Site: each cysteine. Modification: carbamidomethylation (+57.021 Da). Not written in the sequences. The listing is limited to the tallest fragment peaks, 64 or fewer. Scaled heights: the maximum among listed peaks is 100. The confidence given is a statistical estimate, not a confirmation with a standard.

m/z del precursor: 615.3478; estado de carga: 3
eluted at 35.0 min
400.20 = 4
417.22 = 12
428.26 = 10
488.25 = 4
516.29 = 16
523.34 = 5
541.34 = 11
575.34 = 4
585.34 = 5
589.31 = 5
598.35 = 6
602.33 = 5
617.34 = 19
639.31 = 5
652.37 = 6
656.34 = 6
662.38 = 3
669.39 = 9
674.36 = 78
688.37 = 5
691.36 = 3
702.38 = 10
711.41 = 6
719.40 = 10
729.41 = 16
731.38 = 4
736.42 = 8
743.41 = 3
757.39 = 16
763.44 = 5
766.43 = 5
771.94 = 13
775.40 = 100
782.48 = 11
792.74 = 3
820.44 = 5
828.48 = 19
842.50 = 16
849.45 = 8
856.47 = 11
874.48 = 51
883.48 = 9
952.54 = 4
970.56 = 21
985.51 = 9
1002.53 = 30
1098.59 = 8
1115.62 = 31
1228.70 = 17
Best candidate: STLADKLLQVTGTVQNR
Confidence: confident, 99%
Chemical formula: C78H138N24O27; Calculated mass: 1843.0163 Da; Precursor error: +2.8 ppm; Explained intensity: 76%; Backbone bonds with an ion: 12 of 16; Protein: Translation factor GUF1 homolog, chloroplastic (At5g08650, Q9FNM5); Protein positions: 100-116; Taxon: Arabidopsis thaliana; Order taken from the database: S1-T2, D5-K6, Q15-R17
Marked peaks:
y_3 417.22
y_4 516.29
y_5 617.34
y_6 674.36
y_7 775.40
y_8 874.48
y_9 1002.53
y_10 1115.62
y_11 1228.70
y_13 2+ 736.42
y_14 2+ 771.94
y_15 2+ 828.48
b_7 729.41
b_8 842.50
b_9 970.56
y_3-NH3 400.20
y_6-H2O 656.34
y_7-H2O 757.39
y_8-H2O 856.47
y_9-NH3 985.51
y_10-NH3 1098.59
b_7-H2O 711.41
b_9-H2O 952.54

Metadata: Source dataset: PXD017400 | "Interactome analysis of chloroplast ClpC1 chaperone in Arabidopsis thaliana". Taxon: Arabidopsis thaliana. Sample conditions: material: rosette leaf, StrepTactin affinity eluate. Digestion of the proteins employed trypsin. The mass spectrometer used for acquisition was Q Exactive.